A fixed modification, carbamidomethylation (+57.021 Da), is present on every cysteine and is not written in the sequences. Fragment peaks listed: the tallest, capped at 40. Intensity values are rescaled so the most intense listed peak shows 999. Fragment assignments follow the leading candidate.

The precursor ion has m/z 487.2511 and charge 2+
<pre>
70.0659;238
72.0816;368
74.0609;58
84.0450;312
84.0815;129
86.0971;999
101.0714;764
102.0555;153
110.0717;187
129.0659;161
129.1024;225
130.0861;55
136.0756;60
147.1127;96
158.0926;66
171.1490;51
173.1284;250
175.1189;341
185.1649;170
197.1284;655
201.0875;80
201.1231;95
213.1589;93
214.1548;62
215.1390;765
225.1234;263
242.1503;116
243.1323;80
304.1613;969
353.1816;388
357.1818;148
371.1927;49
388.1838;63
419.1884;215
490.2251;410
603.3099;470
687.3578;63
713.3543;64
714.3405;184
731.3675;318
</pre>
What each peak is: immonium E-H2O = 84.0450, immonium L/I = 86.0971, immonium Q = 101.0714, a1+ = 102.0555, y1-NH3+ = 158.0926, y1+ = 175.1189, internal IQ-CO = 214.1548, a2+ = 215.1390, b2-H2O+ = 225.1234, internal IQ = 242.1503, b2+ = 243.1323, y2+ = 304.1613, b3-H2O+ = 353.1816, y6-H2O++ = 357.1818, b3+ = 371.1927, y3+ = 419.1884, y4+ = 490.2251, y5+ = 603.3099, y6-H2O+ = 713.3543, y6-NH3+ = 714.3405, y6+ = 731.3675
Match: EIQLADER, 99%
Mods: none; Calculated mass: 972.4876 Da; Intensity explained: 70%; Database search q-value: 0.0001; Protein: Adventurous gliding motility protein AgmK (agmK, Q1D2V1); Location: 1615-1622; Protein's organism: Myxococcus xanthus; Precursor neutral mass: 972.488 Da; Residues whose order the peaks leave open: E1-I2

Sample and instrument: The specimen is from Myxococcus xanthus DK 1622. Conditions of this sample: strain: DK1622 derivative. Peptides were produced with trypsin as the protease. Instrument for these spectra: Q Exactive.